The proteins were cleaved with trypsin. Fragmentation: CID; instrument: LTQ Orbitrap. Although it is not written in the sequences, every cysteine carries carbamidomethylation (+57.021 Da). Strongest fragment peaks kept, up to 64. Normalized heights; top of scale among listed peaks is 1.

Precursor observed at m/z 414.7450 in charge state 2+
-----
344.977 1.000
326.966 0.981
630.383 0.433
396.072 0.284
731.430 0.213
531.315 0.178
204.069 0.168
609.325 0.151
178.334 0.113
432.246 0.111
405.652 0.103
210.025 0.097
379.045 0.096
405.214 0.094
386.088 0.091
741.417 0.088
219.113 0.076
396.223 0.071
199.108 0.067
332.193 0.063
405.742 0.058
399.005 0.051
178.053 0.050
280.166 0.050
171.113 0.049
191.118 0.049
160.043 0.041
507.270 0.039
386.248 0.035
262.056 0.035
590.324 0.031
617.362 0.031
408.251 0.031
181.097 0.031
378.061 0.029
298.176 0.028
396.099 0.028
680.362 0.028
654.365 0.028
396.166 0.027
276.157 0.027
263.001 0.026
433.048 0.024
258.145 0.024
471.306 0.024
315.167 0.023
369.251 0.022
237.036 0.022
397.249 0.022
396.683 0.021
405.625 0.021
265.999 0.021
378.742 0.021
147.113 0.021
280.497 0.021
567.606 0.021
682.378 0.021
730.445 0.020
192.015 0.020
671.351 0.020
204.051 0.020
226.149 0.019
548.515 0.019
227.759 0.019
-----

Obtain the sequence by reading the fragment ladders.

A precursor at m/z 414.7450 with charge 2+ means a neutral mass of 827.475 Da.

y ladder (C-terminus first), start = water + proton (19.018):
y1 147.113: +128.095 = K
y2 276.157: +129.044 = E
y? 432.246: +156.089 = maybe R, or G + V; order not shown
y? 531.315: +99.069 = V
y? 630.383: +99.068 = V
y? 731.430: +101.047 = T
Step from the final y ion to the whole peptide (MH+): 97.05 = P

The b-ion series, read from the N-terminus, with a start of 1.007 (one proton):
b2 199.108: +198.101 = maybe P + T; order not shown
b3 298.176: +99.068 = V
b4 397.249: +99.073 = V
b? 682.378: +285.129 = maybe E + R, or V + W; order not shown
Between the last b ion and the whole peptide (MH+ - H2O): 128.09 = K

That gives PTVV{156.089}EK; these steps do not settle the rest.

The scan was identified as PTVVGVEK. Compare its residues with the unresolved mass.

156.089 Da is GV, whose residues add up to 156.090.
Whole peptide: calculated 827.475 Da, measured 827.475.

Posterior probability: 99%
Peaks accounted for: y1 at 147.113, a2 at 171.113, b2-H2O at 181.097, b2 at 199.108, y2-H2O at 258.145, y2 at 276.157, b3-H2O at 280.166, b3 at 298.176, a4 at 369.251, b4 at 397.249, precursor-H2O++ at 405.742, y4 at 432.246, y5 at 531.315, y6 at 630.383, b7 at 682.378, y7 at 731.430